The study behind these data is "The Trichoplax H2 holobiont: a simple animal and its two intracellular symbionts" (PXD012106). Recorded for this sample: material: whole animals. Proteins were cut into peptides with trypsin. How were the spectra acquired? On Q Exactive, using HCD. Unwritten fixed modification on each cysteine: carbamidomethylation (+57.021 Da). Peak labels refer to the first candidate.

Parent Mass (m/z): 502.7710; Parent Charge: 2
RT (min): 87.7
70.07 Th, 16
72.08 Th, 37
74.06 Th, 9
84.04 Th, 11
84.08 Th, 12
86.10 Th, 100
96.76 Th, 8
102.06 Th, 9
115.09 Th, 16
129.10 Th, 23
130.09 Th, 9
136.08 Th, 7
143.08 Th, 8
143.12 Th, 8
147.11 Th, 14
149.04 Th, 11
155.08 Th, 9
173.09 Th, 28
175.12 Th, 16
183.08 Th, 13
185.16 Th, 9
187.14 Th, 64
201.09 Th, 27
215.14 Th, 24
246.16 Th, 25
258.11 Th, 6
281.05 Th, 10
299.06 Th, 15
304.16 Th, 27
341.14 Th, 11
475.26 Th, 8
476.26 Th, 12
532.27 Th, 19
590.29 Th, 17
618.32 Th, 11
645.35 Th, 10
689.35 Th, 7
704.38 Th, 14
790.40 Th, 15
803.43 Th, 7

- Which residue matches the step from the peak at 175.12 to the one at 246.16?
  gap=71.04; residue=alanine (A); residue mass=71.04

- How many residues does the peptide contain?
  10 residues in total.

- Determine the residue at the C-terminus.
  Arginine [R].

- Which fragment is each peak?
  - 175.12: y1
- 246.16: y2
- 618.32: y6
- 689.35: y7
- 790.40: y8
- 215.14: b2
- 74.06: a1
- 187.14: a2
- 86.10: imm L/I

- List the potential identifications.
  TLTASIGDAR, 99%

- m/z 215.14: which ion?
  At m/z 215.14: b2, corresponding to the first 2 residues (TL), charge 1+.

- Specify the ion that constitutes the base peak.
  That peak, m/z 86.10, is imm L/I: the immonium ion of leucine or isoleucine.

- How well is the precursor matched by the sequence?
  A theoretical m/z of 502.7722 puts the error at -2.4 ppm.